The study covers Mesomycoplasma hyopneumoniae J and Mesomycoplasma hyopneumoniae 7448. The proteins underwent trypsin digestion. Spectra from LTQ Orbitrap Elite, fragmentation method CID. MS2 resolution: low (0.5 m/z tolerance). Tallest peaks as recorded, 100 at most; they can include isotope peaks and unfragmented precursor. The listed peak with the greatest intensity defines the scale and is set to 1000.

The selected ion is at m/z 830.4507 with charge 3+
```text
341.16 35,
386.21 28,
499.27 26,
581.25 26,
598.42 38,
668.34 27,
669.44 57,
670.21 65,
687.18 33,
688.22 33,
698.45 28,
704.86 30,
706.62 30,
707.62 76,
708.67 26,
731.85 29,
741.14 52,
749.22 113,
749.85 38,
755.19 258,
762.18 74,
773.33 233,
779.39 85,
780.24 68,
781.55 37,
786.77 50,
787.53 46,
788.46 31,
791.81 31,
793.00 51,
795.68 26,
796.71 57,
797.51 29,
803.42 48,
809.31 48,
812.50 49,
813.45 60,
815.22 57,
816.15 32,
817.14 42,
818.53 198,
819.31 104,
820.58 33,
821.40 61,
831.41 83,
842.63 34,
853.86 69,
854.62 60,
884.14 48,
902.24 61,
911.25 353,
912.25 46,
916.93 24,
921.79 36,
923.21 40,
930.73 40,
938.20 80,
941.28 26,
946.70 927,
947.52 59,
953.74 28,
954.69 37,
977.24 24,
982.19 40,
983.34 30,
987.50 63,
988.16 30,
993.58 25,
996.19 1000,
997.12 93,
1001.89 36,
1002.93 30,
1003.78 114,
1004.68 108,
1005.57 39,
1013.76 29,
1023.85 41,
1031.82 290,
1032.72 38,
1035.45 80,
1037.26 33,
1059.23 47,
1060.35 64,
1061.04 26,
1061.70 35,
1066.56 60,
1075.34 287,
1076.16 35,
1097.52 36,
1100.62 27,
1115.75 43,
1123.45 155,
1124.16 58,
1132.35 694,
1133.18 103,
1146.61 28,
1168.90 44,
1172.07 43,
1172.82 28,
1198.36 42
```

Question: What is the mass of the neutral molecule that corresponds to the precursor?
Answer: 2488.330 Da, from (m/z − 1.00728) × 3.

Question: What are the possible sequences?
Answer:
1. LINSAVANAINNHGFEHSNLIIK (confidence 99%)

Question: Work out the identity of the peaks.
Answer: y9 = 1100.62; y14^2 = 818.53; y16^2 = 911.25; y17^2 = 946.70; y18^2 = 996.19; y19^2 = 1031.82; y20^2 = 1075.34; y21^2 = 1132.35; y21^3 = 755.19; b3 = 341.16; b5 = 499.27; y21-H2O^3 = 749.22; y21-H2O^2 or y21-NH3^2 = 1123.45

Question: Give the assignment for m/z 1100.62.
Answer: m/z 1100.62 represents y9, namely the last 9 residues (FEHSNLIIK), charge 1+.

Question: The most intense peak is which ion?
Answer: The m/z 996.19 peak is y18^2, meaning the last 18 residues (VANAINNHGFEHSNLIIK), charge 2+.